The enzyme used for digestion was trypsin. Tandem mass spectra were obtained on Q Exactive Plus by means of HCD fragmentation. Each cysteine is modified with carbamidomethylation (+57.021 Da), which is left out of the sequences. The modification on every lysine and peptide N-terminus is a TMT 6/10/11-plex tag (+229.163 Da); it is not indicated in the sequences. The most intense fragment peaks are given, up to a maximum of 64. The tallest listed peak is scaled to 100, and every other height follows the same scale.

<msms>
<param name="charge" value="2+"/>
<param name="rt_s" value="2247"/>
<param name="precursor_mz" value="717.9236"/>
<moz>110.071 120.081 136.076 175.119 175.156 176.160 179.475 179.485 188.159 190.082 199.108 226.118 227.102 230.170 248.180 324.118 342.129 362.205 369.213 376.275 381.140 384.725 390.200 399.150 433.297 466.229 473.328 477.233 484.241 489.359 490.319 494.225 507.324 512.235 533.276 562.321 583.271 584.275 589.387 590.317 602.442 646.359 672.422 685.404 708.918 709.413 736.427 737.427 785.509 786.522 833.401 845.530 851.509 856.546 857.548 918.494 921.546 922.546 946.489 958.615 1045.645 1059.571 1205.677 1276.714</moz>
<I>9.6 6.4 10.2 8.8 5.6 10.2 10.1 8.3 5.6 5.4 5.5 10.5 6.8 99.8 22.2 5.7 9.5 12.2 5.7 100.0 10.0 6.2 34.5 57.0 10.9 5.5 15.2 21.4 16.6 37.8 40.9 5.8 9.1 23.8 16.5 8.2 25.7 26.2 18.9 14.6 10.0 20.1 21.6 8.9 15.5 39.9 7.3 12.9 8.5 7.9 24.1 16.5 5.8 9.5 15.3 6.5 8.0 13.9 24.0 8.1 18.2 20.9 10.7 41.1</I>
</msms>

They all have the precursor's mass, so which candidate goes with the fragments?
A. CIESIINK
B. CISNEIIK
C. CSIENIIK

The peptide is CSIENIIK (C). Matched b and y ions per candidate: 5 for A, 10 for B and 12 for C.

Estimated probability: 99%
Peak assignments: 230.170 (tag ion), 362.205 (a1), 376.275 (y1), 390.200 (b1), 477.233 (b2), 489.359 (y2), 562.321 (a3), 590.317 (b3), 602.442 (y3), 708.918 (precursor-H2O++), 709.413 (precursor-NH3++), 833.401 (b5), 845.530 (y5), 918.494 (a6), 946.489 (b6), 958.615 (y6), 1045.645 (y7), 1059.571 (b7)